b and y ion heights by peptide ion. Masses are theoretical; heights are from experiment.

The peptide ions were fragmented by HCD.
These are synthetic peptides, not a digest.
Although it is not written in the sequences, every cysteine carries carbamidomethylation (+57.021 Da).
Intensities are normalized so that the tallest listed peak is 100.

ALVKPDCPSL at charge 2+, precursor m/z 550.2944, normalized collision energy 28
132.1019 / 14 (y1)
185.1284 / 71 (b2)
219.1339 / 10 (y2)
284.1969 / 18 (b3)
316.1867 / 60 (y3)
392.7047 / 11 (b7^2)
412.2918 / 3 (b4)
441.2311 / 2 (b8^2)
476.2173 / 10 (y4)
484.7471 / 9 (b9^2)
514.7759 / 2 (y9^2)
624.3715 / 8 (b6)
688.2971 / 33 (y6)
784.4022 / 100 (b7)
816.3920 / 35 (y7)
881.4550 / 2 (b8)
915.4604 / 47 (y8)
968.4870 / 12 (b9)

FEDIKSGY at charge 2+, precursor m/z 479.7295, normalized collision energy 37
182.0812 / 48 (y1)
239.1026 / 7 (y2)
277.1183 / 23 (b2)
326.1347 / 7 (y3)
392.1452 / 18 (b3)
454.2296 / 100 (y4)
567.3137 / 26 (y5)
682.3406 / 25 (y6)
811.3832 / 10 (y7)

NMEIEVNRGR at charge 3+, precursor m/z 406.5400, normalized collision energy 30
175.1190 / 10 (y1)
232.1404 / 3 (y2)
246.0907 / 4 (b2)
251.6459 / 1 (y4^2)
301.1801 / 18 (y5^2)
365.7014 / 28 (y6^2)
375.1333 / 2 (b3)
422.2434 / 100 (y7^2)
486.7647 / 90 (y8^2)
502.2845 / 1 (y4)
552.2849 / 20 (y9^2)
601.3528 / 1 (y5)
730.3954 / 3 (y6)

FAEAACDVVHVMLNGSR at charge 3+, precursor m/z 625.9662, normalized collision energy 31
175.1190 / 9 (y1)
219.1128 / 100 (b2)
262.1510 / 2 (y2)
319.1725 / 10 (y3)
348.1554 / 25 (b3)
419.1925 / 8 (b4)
433.2154 / 14 (y4)
457.2373 / 23 (y8^2)
490.2296 / 5 (b5)
506.7715 / 10 (y9^2)
546.2994 / 18 (y5)
556.3057 / 11 (y10^2)
600.2793 / 3 (b11^2)
613.8192 / 24 (y11^2)
677.3399 / 64 (y6)
693.8345 / 52 (y12^2)
729.3530 / 72 (y13^2)
764.8716 / 67 (y14^2)
776.4083 / 58 (y7)
829.3929 / 66 (y15^2)
864.3557 / 6 (b8)
864.9114 / 40 (y16^2)
913.4672 / 97 (y8)
1012.5356 / 51 (y9)
1111.6041 / 11 (y10)
1226.6310 / 15 (y11)
1386.6616 / 6 (y12)
1457.6987 / 3 (y13)

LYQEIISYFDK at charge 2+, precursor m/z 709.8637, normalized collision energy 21
147.1128 / 6 (y1)
262.1397 / 12 (y2)
277.1547 / 59 (b2)
405.2133 / 40 (b3)
409.2082 / 15 (y3)
534.2559 / 39 (b4)
571.7900 / 100 (y9^2)
647.3399 / 48 (b5)
653.3217 / 29 (y10^2)
659.3035 / 82 (y5)
760.4240 / 34 (b6)
772.3876 / 87 (y6)
847.4560 / 9 (b7)
885.4716 / 47 (y7)
1010.5193 / 3 (b8)
1014.5142 / 80 (y8)
1142.5729 / 90 (y9)
1157.5878 / 3 (b9)
1272.6146 / 3 (b10)
1305.6361 / 6 (y10)